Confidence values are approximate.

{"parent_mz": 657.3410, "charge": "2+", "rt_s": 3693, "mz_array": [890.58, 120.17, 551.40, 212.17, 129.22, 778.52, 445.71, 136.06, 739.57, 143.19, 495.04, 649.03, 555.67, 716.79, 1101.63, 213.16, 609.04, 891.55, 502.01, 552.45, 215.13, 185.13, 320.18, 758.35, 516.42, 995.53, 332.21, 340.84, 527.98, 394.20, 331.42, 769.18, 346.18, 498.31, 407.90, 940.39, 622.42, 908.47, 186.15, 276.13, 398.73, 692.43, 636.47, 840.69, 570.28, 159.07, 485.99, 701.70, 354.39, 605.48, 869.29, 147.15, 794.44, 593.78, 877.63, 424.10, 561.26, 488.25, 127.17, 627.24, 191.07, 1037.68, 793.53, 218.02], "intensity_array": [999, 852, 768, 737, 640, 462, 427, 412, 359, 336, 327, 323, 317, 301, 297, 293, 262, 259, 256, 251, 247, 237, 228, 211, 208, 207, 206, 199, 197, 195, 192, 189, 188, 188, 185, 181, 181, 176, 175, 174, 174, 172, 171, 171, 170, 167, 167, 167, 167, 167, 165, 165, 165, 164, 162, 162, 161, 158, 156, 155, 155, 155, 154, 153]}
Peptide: PDPNPTVGELFK
Posterior probability: 99%
Chemical formula: C60H92N14O19; Monoisotopic mass: 1312.6663 Da; Precursor error: +0.9 ppm; Matched intensity: 36%; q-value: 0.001; Protein: Uncharacterized protein (BK022_03560, A0A1S1P939); Residues: 2-13; Organism: Methylorubrum extorquens; Order not fixed by the main ion series: P3-N4, V7-G8, E9-F11
Matched peaks: 147.15 y1; 692.43 y6; 793.53 y7; 890.58 y8; 445.71 y8^2+; 1101.63 y10; 551.40 y10^2+; 609.04 y11^2+; 424.10 b4; 622.42 b6; 778.52 b8; 129.22 y1-H2O; 185.13 a2; 120.17 F immonium; 891.55 y8 isotope

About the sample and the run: The sample was obtained from Methylorubrum extorquens PA1. Protease for the digest: trypsin. Which instrument and fragmentation? Orbitrap Fusion and HCD. Fragment masses are of low resolution, good to about 0.5 m/z.